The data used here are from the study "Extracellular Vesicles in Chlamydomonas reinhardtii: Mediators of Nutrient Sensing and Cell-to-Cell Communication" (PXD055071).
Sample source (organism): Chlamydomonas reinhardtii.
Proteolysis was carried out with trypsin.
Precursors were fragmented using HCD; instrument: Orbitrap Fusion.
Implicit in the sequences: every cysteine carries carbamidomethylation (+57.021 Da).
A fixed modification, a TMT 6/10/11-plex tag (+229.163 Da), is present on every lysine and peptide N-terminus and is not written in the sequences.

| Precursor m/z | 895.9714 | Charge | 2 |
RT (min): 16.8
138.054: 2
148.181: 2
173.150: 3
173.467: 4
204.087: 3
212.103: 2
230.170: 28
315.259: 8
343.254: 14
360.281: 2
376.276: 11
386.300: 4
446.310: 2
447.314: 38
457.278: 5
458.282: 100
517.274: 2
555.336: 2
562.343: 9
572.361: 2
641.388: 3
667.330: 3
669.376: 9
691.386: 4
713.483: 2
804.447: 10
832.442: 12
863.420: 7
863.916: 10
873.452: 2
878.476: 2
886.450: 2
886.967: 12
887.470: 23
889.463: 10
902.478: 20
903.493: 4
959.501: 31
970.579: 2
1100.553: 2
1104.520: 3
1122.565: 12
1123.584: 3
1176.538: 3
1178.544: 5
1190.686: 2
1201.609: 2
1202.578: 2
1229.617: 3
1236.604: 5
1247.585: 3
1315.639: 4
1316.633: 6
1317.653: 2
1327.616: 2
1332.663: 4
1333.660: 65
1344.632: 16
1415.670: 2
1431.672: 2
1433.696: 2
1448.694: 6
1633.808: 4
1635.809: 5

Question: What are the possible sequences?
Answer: LDPNYGPNEDAK (99%)

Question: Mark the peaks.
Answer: 212.103 -> PN internal; 230.170 -> intact tag; 315.259 -> a1; 343.254 -> b1; 376.276 -> y1; 447.314 -> y2; 458.282 -> b2; 555.336 -> b3; 562.343 -> y3; 667.330 -> y10²⁺; 669.376 -> b4; 691.386 -> y4; 804.447 -> a5; 832.442 -> b5; 886.967 -> precursor-H2O²⁺; 887.470 -> precursor-H2O²⁺+i; 889.463 -> b6; 902.478 -> y6; 959.501 -> y7; 1100.553 -> b8; 1122.565 -> y8; 1236.604 -> y9; 1315.639 -> y10-H2O; 1316.633 -> y10-NH3; 1333.660 -> y10; 1344.632 -> b10; 1415.670 -> b11; 1431.672 -> y11-NH3; 1448.694 -> y11

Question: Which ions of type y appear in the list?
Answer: y1, y2, y3, y4, y6, y7, y8, y9, y10 and y11.

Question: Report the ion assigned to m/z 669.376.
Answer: You are looking at b4 at m/z 669.376, which corresponds to the first 4 residues (LDPN), charge 1+.

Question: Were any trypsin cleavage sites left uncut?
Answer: It has none.